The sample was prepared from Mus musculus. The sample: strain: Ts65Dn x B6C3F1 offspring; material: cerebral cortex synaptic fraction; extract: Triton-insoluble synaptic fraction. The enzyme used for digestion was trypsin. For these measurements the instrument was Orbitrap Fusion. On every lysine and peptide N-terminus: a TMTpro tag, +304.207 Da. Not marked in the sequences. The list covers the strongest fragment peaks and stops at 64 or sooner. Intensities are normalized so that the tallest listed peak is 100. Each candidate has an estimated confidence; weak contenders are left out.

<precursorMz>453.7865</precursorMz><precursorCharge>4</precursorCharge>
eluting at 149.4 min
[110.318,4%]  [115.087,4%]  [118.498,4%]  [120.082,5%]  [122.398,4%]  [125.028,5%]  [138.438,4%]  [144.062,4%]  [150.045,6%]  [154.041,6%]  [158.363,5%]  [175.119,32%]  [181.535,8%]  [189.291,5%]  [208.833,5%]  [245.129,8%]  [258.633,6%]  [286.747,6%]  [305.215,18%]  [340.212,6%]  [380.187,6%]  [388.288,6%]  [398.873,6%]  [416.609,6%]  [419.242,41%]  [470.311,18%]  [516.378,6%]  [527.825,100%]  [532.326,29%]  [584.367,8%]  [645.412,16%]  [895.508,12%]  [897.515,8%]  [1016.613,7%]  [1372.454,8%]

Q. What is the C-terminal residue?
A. R, arginine.

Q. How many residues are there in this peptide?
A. It has 10 residues.

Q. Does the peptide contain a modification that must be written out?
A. No modification to report.

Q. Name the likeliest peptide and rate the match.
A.
- TTKDIILPFR | very high

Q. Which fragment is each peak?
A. 120.082 [imm. F] | 175.119 [y1] | 245.129 [PF internal] | 305.215 [cleaved tag] | 419.242 [y3] | 470.311 [b3++] | 527.825 [b4++] | 532.326 [y4] | 584.367 [b5++] | 645.412 [y5]

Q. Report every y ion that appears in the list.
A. y1, y3, y4 and y5.